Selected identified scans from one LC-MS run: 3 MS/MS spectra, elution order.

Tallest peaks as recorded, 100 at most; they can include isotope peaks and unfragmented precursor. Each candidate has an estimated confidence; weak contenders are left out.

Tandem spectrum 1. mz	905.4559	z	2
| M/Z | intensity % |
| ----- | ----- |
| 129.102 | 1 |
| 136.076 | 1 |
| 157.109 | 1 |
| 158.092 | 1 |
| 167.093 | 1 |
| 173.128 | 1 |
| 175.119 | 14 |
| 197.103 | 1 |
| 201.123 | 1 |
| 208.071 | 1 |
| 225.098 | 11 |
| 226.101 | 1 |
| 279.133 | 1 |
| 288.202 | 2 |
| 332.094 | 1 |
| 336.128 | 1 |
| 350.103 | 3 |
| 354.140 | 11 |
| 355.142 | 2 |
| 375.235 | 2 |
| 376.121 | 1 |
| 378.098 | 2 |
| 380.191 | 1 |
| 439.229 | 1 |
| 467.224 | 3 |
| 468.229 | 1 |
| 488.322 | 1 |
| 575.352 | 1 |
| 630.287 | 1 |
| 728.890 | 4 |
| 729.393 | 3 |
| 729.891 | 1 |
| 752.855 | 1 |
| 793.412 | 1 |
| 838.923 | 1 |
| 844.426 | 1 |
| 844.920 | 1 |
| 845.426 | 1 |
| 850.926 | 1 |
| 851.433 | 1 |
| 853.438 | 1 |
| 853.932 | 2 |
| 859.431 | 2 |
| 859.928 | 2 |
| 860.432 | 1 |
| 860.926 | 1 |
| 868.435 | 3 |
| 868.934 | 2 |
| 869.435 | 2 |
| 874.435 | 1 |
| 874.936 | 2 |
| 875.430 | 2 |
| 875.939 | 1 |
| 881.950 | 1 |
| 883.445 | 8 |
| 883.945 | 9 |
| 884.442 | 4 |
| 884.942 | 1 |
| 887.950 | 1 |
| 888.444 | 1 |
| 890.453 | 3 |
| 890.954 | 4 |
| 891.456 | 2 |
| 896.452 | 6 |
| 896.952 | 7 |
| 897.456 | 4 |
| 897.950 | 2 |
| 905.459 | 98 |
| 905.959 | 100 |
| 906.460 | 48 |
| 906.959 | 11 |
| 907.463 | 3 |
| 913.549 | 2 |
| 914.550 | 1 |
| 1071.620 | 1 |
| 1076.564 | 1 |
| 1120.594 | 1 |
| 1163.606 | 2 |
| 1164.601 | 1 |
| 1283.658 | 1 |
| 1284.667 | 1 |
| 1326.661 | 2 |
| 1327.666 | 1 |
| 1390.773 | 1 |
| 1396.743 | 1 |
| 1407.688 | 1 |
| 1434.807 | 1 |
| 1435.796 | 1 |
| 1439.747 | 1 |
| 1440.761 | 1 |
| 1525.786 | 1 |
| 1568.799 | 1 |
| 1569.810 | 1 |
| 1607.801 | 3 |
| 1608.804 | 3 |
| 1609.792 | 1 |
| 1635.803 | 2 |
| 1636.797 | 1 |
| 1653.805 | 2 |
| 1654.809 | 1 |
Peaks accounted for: [(175.119, "y1 +R"), (288.202, "y2 +L"), (375.235, "y3 +S"), (488.322, "y4 +I"), (575.352, "y5 +S"), (913.549, "y8 +PIQ"), (1071.620, "y10 +GT"), (1434.807, "y13 +IYS"), (793.412, "y14++ +E[Cation:Na]"), (225.098, "b2 +SH"), (376.121, "b3 +E[Cation:Na]"), (1635.803, "b15"), (157.109, "y1-H2O"), (158.092, "y1-NH3"), (1568.799, "y14-NH3"), (853.438, "y15-NH3++"), (752.855, "b14-H2O++"), (197.103, "a2"), (1607.801, "a15"), (896.452, "p-H2O++"), (896.952, "p-NH3++"), (905.459, "p++"), (173.128, "internal SI-CO"), (201.123, "internal SI"), (136.076, "Y immonium"), (226.101, "b2 M+1"), (897.456, "p-NH3++ M+1"), (897.950, "p-NH3++ M+2"), (905.959, "p++ M+1"), (906.460, "p++ M+2"), (906.959, "p++ M+3"), (914.550, "y8 M+1"), (1569.810, "y14-NH3 M+1"), (1608.804, "a15 M+1"), (1636.797, "b15 M+1")]
Rank 1: SHEIYSGTPIQSISLR with a sodium ion in place of a proton (+21.982 Da) (unlocalised)
Match confidence: highly likely, 90%

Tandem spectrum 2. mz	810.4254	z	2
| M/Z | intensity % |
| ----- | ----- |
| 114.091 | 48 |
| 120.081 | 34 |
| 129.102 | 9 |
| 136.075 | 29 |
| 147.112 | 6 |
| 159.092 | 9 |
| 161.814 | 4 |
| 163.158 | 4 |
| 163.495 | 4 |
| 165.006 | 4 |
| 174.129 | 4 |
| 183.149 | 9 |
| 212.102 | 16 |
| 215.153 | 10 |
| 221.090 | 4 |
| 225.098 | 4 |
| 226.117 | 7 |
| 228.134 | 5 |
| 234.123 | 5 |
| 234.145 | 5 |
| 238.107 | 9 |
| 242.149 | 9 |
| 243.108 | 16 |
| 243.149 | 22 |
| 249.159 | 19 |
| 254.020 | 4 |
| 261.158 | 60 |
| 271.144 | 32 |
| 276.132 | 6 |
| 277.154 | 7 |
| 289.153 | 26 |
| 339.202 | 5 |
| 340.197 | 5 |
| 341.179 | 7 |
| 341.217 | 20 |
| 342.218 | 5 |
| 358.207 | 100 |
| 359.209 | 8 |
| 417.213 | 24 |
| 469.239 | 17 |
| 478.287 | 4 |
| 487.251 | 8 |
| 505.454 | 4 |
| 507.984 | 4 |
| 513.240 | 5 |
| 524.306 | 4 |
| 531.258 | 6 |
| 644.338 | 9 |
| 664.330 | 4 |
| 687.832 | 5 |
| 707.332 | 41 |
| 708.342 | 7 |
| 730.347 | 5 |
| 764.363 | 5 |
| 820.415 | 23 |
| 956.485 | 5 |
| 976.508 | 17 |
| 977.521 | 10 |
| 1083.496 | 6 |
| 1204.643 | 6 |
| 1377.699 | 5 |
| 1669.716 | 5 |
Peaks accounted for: [(147.112, "y1 +K"), (261.158, "y2 +N"), (358.207, "y3 +P"), (487.251, "y4 +E"), (707.332, "y6 +GY"), (820.415, "y7 +I"), (976.508, "y9 +GV"), (289.153, "b2 +[Acetyl]-VF"), (417.213, "b3 +Q"), (531.258, "b4 +N"), (644.338, "b5 +L"), (129.102, "y1-H2O"), (340.197, "y3-H2O"), (341.179, "y3-NH3"), (469.239, "y4-H2O"), (271.144, "b2-H2O"), (513.240, "b4-H2O"), (114.091, "a1"), (212.102, "internal PN"), (221.090, "internal GY"), (228.134, "internal NL"), (243.108, "internal QN"), (276.132, "internal FQ"), (120.081, "F immonium"), (136.075, "Y immonium"), (359.209, "y3 M+1"), (708.342, "y6 M+1")]
Rank 1: [Acetyl]-VFQNLGVIGYEPNK
Match confidence: highly likely, 85%
PTMs: acetylation on the N-terminus | Elemental formula: C75H114N18O22 | Calculated mass: 1618.8355 Da

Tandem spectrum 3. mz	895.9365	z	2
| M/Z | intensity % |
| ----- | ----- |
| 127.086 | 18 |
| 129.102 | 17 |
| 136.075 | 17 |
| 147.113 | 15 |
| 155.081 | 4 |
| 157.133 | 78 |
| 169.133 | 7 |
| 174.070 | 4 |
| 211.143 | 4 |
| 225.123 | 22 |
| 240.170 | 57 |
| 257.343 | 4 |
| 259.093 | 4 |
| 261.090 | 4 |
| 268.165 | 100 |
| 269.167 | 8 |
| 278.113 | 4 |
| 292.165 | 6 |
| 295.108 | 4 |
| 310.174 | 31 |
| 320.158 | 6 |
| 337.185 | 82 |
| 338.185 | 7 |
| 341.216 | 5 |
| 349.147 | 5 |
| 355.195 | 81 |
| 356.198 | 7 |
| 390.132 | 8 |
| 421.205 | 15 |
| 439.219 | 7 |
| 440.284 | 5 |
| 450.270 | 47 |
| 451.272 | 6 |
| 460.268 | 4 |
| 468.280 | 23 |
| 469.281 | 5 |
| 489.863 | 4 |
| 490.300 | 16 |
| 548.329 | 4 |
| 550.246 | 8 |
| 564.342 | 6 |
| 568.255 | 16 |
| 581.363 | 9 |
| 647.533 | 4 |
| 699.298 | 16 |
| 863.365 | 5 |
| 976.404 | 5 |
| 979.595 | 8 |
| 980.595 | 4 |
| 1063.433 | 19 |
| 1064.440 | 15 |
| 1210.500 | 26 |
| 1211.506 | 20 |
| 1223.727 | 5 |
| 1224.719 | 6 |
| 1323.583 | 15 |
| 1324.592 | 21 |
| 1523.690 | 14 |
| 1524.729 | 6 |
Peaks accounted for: [(147.113, "y1 +K"), (310.174, "y2 +Y"), (439.219, "y3 +E"), (568.255, "y4 +E"), (699.298, "y5 +M"), (976.404, "y7 +NY"), (1063.433, "y8 +S"), (1210.500, "y9 +F"), (1323.583, "y10 +L"), (1523.690, "y12 +SI"), (268.165, "b2 +[Delta:H(2)C(2)]-LQ"), (355.195, "b3 +S"), (468.280, "b4 +I"), (581.363, "b5 +L"), (129.102, "y1-H2O"), (292.165, "y2-H2O"), (421.205, "y3-H2O"), (550.246, "y4-H2O"), (337.185, "b3-H2O"), (450.270, "b4-H2O"), (564.342, "b5-NH3"), (240.170, "a2"), (440.284, "a4"), (259.093, "internal EE"), (261.090, "internal ME"), (278.113, "internal NY"), (295.108, "internal YM"), (349.147, "internal FSN"), (390.132, "internal MEE"), (136.075, "Y immonium"), (269.167, "b2 M+1"), (338.185, "b3-H2O M+1"), (356.198, "b3 M+1"), (451.272, "b4-H2O M+1"), (469.281, "b4 M+1"), (1064.440, "y8 M+1"), (1211.506, "y9 M+1"), (1324.592, "y10 M+1")]
Rank 1: [Delta:H(2)C(2)]-LQSILFSNYMEEYK
Match confidence: highly likely, 90%
PTMs: an acetaldehyde adduct on the N-terminus | Calculated mass: 1789.8597 Da

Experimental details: The biological material was derived from Saccharomyces cerevisiae. Peptides analysed by nano-LC-MS/MS with HCD on an Orbitrap (Q Exactive). Proteins were proteolysed with trypsin. Instrument: Q Exactive HF.